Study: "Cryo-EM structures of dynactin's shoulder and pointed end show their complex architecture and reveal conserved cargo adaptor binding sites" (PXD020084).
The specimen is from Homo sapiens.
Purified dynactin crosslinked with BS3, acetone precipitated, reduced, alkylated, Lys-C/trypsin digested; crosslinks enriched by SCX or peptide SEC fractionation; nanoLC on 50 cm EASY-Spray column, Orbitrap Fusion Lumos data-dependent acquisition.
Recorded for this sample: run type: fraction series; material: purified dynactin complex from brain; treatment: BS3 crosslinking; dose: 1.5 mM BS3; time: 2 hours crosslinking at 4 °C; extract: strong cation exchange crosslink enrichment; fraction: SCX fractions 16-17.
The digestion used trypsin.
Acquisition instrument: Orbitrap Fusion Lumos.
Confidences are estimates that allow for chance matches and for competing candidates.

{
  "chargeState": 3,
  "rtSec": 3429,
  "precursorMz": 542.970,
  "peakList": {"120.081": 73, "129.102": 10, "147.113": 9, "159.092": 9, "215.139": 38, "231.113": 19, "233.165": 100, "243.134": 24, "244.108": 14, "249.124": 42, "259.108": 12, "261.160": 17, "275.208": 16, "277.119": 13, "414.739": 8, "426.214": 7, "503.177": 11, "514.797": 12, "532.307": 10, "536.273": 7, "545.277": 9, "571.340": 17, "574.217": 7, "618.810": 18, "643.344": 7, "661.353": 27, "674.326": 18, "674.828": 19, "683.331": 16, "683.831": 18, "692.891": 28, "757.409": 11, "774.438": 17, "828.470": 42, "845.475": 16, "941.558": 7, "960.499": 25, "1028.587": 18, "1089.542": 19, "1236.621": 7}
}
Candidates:
* LEGWLSLPVRNNTK - 99%
Chemical formula: C73H119N21O21; Calculated mass: 1625.8889 Da; Intensity explained: 29%; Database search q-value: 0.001
Fragment assignments: y7 at 828.470; a2 at 215.139; y12++ at 692.891; b2 at 243.134; y9 at 1028.587; y10++ at 571.340; y9++ at 514.797; y13++ at 757.409; y1-H2O at 129.102; y1 at 147.113; immonium W at 159.092; y7++ at 414.739; y8 at 941.558